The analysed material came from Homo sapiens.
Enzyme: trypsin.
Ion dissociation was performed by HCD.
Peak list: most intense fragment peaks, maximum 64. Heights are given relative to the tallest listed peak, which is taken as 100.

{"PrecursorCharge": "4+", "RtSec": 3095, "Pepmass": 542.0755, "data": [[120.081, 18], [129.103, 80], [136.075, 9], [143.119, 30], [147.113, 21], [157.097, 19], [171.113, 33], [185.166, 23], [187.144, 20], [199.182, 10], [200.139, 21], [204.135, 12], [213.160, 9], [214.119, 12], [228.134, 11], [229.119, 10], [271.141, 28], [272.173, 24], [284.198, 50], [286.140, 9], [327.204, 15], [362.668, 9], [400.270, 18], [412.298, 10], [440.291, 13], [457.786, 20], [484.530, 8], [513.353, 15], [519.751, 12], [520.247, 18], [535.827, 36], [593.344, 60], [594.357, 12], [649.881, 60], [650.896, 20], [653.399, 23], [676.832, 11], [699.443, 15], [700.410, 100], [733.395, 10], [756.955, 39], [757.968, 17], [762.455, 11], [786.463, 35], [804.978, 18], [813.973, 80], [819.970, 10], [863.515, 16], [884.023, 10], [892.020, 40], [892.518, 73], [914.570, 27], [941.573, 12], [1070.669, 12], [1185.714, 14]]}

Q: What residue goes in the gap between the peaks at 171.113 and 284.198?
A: It works out to 113.085, which fits leucine or isoleucine (L/I) (residue mass 113.084).

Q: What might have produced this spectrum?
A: LGLVGVNLTLDGVKSWLKPR
Probability correct: 99%

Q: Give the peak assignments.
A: 272.173 y2, 400.270 y3, 513.353 y4, 699.443 y5, 786.463 y6, 914.570 y7, 457.786 y7++, 1070.669 y9, 535.827 y9++, 593.344 y10++, 649.881 y11++, 700.410 y12++, 756.955 y13++, 813.973 y14++, 863.515 y15++, 892.020 y16++, 171.113 b2, 284.198 b3, 440.291 b5, 653.399 b7, 804.978 y14-H2O++, 143.119 a2, 129.103 int VG-CO, 157.097 int VG, 185.166 int LV-CO, 200.139 int NL-CO, 213.160 int LV, 214.119 int VN, 228.134 int NL, 229.119 int LD, 271.141 int GVN, 286.140 int LDG, 327.204 int VNL, 892.518 y16++ M+1

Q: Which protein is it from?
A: ATP-citrate synthase (ACLY, P53396), residues 69 to 88.

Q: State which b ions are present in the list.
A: b2, b3, b5 and b7.

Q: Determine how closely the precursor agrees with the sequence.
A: That is an error of -0.1 ppm, since the calculated m/z is 542.0756.

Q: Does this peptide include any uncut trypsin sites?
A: Number missed: 1, directly after K14.